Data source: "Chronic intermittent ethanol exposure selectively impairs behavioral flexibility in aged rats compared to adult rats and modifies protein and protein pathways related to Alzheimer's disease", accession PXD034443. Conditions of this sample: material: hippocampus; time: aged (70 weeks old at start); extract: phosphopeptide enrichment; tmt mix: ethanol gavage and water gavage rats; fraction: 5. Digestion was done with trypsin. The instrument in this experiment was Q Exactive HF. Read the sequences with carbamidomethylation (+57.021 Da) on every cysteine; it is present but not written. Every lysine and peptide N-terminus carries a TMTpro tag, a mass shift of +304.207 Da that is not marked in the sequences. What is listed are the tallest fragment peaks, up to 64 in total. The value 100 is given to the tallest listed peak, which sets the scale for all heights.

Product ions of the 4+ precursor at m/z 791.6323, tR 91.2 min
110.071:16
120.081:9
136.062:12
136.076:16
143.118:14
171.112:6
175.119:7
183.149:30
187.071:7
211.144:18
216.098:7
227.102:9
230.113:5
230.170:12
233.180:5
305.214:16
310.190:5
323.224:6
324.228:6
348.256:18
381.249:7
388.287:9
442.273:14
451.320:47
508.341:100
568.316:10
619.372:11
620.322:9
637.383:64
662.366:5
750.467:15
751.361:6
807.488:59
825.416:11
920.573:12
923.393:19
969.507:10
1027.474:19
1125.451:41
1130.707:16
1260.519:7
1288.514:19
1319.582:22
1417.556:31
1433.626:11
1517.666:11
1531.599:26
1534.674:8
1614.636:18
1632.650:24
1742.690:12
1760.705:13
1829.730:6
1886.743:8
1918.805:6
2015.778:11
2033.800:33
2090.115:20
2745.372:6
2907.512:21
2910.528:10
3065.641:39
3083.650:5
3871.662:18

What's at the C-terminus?
Lysine, K.

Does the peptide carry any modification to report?
Yes, as follows: phosphorylation on S3.

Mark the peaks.
* 451.320 = y1
* 508.341 = y2
* 637.383 = y3
* 750.467 = y4
* 807.488 = y5
* 920.573 = y6
* 1130.707 = y8
* 442.273 = b1
* 923.393 = b6
* 1125.451 = b8
* 1288.514 = b9
* 1417.556 = b10
* 1531.599 = b11
* 1632.650 = b12
* 1760.705 = b13
* 2033.800 = b16
* 619.372 = y3-H2O
* 310.190 = y3-H2O²⁺
* 568.316 = b3-H3PO4
* 825.416 = b6-H3PO4
* 1027.474 = b8-H3PO4
* 1319.582 = b10-H3PO4
* 1433.626 = b11-H3PO4
* 1534.674 = b12-H3PO4
* 1614.636 = b12-H2O
* 1742.690 = b13-H2O
* 1829.730 = b14-H2O
* 1886.743 = b15-H2O
* 2015.778 = b16-H2O
* 1260.519 = a9
* 143.118 = internal-LG-CO
* 171.112 = internal-LG
* 183.149 = internal-PL-CO
* 187.071 = internal-GE
* 211.144 = internal-PL
* 216.098 = internal-NT
* 227.102 = internal-EP
* 230.113 = internal-TQ
* 324.228 = internal-PLL
* 381.249 = internal-PLLG
* 110.071 = H immonium
* 136.076 = Y immonium
* 305.214 = intact tag

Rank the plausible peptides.
HGS[+79.9663]GAESDYENTQSGEPLLGLEGK, probability 0.95

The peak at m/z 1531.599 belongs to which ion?
The m/z 1531.599 peak is b11, meaning the first 11 residues (HGSGAESDYEN), charge 1+.

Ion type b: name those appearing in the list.
b1, b6, b8, b9, b10, b11, b12, b13 and b16.

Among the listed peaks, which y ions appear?
y1, y2, y3, y4, y5, y6 and y8.